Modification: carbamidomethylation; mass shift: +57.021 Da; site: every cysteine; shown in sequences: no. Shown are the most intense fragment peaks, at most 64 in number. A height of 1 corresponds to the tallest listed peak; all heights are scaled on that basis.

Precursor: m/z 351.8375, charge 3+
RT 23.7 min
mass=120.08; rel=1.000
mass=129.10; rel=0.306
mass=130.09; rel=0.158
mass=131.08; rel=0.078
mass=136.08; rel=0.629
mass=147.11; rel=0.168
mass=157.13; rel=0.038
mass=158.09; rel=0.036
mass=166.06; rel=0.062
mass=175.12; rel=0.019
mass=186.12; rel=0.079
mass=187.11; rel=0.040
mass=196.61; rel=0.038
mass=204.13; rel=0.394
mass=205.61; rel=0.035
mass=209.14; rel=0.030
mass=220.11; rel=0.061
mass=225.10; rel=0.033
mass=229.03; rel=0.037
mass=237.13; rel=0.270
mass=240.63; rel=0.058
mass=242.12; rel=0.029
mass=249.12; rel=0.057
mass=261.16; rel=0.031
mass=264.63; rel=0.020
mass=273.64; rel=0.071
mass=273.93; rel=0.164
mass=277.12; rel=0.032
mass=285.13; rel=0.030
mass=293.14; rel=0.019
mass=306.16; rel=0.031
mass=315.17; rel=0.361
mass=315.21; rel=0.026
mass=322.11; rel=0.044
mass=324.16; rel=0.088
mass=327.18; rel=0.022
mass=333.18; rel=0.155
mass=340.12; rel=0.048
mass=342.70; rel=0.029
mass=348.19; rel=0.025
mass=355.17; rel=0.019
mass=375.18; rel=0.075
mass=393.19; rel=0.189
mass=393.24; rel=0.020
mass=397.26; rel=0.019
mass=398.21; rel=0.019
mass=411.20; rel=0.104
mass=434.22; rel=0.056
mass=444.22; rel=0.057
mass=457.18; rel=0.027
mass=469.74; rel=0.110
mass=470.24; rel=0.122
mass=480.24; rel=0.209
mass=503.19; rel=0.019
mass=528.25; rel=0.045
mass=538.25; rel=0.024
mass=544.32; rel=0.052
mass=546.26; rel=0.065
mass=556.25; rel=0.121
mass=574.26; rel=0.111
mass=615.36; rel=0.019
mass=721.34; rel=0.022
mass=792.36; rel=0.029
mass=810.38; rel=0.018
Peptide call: VHSSYFEGK
P(correct): 0.99
Close rivals: none close
PTMs: none
Chemical formula: C48H68N12O15
Bond coverage: 7 of 8
Protein match: IQ motif and SEC7 domain-containing protein 1 (IQSEC1, Q6DN90)
Location: 187-195
Protein's organism: Homo sapiens
Neutral mass: 1052.491 Da
Order taken from the database: V1-H2
Fragment ions: immonium F (120.08); y1-18 (129.10); y1-17 (130.09); immonium Y (136.08); y1 (147.11); y3-18^2 (158.09); y2-18 (186.12); y2-17 (187.11); y2 (204.13); a2 (209.14); internal HS (225.10); b2 (237.13); y4^2 (240.63); internal FE-28 (249.12); internal FE (277.12); b3-18 (306.16); y3-18 (315.17); b3 (324.16); y3 (333.18); b4-18 (393.19); b4 (411.20); y4 (480.24); a5 (546.26); b5-18 (556.25); b5 (574.26)

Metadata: Sample origin: Homo sapiens. Experimental condition: material: frontal cortex; clinical group: Alzheimer's disease. The protein sample was treated with trypsin for digestion. For these measurements the instrument was Orbitrap Eclipse and fragmentation was done by HCD.